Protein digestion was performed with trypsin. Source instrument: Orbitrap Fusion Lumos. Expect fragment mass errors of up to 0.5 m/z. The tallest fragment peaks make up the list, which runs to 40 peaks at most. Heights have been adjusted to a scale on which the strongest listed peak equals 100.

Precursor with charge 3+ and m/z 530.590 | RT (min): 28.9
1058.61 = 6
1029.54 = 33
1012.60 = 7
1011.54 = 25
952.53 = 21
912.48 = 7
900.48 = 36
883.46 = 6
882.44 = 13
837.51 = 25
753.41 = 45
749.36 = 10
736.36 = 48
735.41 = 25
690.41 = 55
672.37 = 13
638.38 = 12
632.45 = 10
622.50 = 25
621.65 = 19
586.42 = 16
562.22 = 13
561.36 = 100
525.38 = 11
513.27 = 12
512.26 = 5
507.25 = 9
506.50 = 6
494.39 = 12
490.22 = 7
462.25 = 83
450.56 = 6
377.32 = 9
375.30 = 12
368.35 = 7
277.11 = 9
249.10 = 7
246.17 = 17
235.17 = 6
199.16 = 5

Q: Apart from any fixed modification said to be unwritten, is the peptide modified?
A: None to report.

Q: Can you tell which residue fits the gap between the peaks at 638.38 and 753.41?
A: Subtraction gives 115.03, which matches the residue mass of aspartate (D) (115.03).

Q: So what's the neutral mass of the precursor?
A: Using (m/z − 1.00728) × 3, the mass is 1588.748 Da.

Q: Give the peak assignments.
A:
* 246.17 = y2 +AR
* 375.30 = y3 +E
* 462.25 = y4 +S
* 561.36 = y5 +V
* 690.41 = y6 +E
* 837.51 = y7 +F
* 952.53 = y8 +D
* 525.38 = b5
* 638.38 = b6 +L
* 753.41 = b7 +D
* 377.32 = b7++
* 900.48 = b8 +F
* 1029.54 = b9 +E
* 672.37 = y6-H2O
* 249.10 = b2-NH3
* 507.25 = b5-H2O
* 735.41 = b7-H2O
* 368.35 = b7-H2O++
* 882.44 = b8-H2O
* 1011.54 = b9-H2O
* 506.50 = b9-H2O++
* 562.22 = y5 M+1
* 1012.60 = b9-H2O M+1

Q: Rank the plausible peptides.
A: QHGTTLDFEVSEAR
Certainty: 0.99